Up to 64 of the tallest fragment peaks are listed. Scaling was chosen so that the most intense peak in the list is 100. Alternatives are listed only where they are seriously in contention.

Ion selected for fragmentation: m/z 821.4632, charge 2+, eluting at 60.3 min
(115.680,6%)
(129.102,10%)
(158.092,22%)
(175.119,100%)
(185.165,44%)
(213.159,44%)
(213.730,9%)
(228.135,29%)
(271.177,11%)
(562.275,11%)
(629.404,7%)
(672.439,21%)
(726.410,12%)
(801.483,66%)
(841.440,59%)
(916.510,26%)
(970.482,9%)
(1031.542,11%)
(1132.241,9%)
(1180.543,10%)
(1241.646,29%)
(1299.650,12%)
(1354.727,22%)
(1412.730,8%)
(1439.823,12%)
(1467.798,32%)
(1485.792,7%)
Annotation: 175.12: y1 +R, 672.44: y6, 801.48: y7 +E, 916.51: y8 +D, 1031.54: y9 +D, 213.16: b2 +LV, 726.41: b6, 841.44: b7 +D, 970.48: b8 +E, 1241.65: b11 +GTL, 1354.73: b12 +I, 1467.80: b13 +L, 158.09: y1-NH3, 271.18: y2-NH3, 1299.65: y11-NH3, 1412.73: y12-NH3, 185.17: a2
Hits:
#1 LVIERDDEGTLILR	99%
PTMs: none | Precursor error: +1.3 ppm | Explained intensity: 83% | Backbone bonds with an ion: 8 of 13 | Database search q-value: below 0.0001 | Precursor neutral mass: 1640.912 Da | Order taken from the database: L1-V2, I3-R5, G9-L11

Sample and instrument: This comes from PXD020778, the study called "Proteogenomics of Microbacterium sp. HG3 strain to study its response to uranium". Taxonomy: Microbacterium sp. Recorded for this sample: strain: HG3. Proteolysis: trypsin. Data acquired on Q Exactive HF.